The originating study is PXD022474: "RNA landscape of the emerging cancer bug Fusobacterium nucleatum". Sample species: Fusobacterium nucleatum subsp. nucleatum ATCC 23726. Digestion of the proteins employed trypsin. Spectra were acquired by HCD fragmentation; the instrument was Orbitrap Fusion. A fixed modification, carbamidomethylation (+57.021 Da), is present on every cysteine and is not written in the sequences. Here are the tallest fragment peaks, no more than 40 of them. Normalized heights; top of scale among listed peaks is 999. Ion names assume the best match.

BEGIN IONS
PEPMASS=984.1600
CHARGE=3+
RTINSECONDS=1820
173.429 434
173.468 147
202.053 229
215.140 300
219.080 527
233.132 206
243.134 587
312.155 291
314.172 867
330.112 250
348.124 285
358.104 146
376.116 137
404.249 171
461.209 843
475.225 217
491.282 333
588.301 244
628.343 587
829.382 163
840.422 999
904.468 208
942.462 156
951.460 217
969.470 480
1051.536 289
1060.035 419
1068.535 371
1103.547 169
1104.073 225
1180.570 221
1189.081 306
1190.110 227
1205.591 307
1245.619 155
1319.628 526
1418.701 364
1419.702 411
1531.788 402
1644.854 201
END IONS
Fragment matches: y4 = 404.249 | y5 +S = 491.282 | y6 +H = 628.343 | y8 +PD = 840.422 | y9 +E = 969.470 | y10 +V = 1068.535 | y11 +H = 1205.591 | y12 +N = 1319.628 | y13 +V = 1418.701 | y14 +I = 1531.788 | y15 +I = 1644.854 | y16 2+ +Y = 904.468 | y19 2+ +PVD = 1060.035 | y20 2+ +S = 1103.547 | y22 2+ +GN = 1189.081 | y23 2+ +I = 1245.619 | b2 +IE = 243.134 | b3 +A = 314.172 | b4 +M(+15.99) = 461.209 | b13 = 1419.702 | y9-H2O = 951.460 | y19-NH3 2+ = 1051.536 | y22-NH3 2+ = 1180.570 | a2 = 215.140 | internal AM(+15.99) = 219.080 | internal PVD = 312.155 | internal EAM(+15.99)-H2O = 330.112 | internal EAM(+15.99) = 348.124 | internal PVDYI = 588.301
Sequence: IEAM(+15.99)IGNSPVDYIIVNHVEPDHSGSIK (almost certain)
Molecular formula: C129H204N34O43S | Monoisotopic mass: 2949.4542 Da | Precursor error: +1.3 ppm | Intensity explained: 83% | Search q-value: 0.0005 | Neutral mass: 2949.458 Da | Order taken from the database: I1-E2, G6-N7, P9-D11, P20-D21, G24-K27